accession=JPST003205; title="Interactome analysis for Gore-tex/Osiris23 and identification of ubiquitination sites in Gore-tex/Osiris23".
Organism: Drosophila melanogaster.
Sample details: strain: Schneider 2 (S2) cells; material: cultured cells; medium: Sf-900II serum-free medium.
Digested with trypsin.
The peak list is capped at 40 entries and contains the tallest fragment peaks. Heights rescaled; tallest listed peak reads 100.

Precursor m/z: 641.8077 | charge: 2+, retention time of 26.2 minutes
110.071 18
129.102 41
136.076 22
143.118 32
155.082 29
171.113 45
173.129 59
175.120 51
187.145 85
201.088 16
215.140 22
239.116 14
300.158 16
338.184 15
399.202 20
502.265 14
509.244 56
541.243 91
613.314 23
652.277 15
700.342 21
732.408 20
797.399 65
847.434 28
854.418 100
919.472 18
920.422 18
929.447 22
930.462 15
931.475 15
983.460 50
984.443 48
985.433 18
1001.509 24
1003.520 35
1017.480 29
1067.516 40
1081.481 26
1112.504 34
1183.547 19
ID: VAEEGPSGAFYR, 0.99
Modified residues: none; Error: +1.5 ppm; Matched intensity: 39%; Species: Drosophila melanogaster; Precursor neutral mass: 1281.601 Da; Residues the ladder does not order: G8-F10
Peak identities: 854.418 y8 | 797.399 y7 | 175.120 y1 | 983.460 y9 | 171.113 b2 | 1112.504 y10 | 143.118 a2 | 613.314 y5 | 136.076 imm Y | 700.342 y6 | 399.202 y7^2 | 1183.547 y11 | 300.158 b3 | 338.184 y2